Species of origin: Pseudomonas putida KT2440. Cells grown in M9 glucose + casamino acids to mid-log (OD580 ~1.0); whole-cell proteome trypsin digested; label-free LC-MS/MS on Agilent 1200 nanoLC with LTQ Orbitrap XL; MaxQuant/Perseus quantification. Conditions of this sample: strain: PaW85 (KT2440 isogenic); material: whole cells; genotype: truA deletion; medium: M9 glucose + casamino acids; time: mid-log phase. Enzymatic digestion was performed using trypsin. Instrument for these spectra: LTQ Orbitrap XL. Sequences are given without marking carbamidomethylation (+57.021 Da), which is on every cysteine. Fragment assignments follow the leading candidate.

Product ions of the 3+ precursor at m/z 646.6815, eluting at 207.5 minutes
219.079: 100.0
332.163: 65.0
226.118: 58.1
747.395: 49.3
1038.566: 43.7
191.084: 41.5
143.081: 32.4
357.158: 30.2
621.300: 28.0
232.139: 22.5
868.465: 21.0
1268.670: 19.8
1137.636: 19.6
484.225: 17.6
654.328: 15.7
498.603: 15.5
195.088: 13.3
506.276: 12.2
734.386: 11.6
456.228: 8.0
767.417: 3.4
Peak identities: {"191.084": "a2", "219.079": "b2", "226.118": "internal-PQ", "232.139": "y2", "332.163": "b3", "357.158": "internal-PQM", "456.228": "internal-PQMV", "484.225": "y4", "654.328": "y6", "747.395": "y14^2", "767.417": "y7", "868.465": "y8", "1038.566": "y10", "1137.636": "y11", "1268.670": "y12"}
Best hit: SMILPQMVGLTIAVHN[+0.9840]GR
How sure: 98%
Chemical formula: C84H144N24O24S2
Monoisotopic mass: 1937.0227 Da
Precursor mass error: -0.0 ppm
Explained intensity: 82%
Backbone bonds with an ion: 11 of 17
Organism: Pseudomonas putida
Precursor neutral mass: 1937.023 Da
Order not shown by the fragments: S1-M2, P5-Q6, G9-L10, A13-V14, H15-N16, G17-R18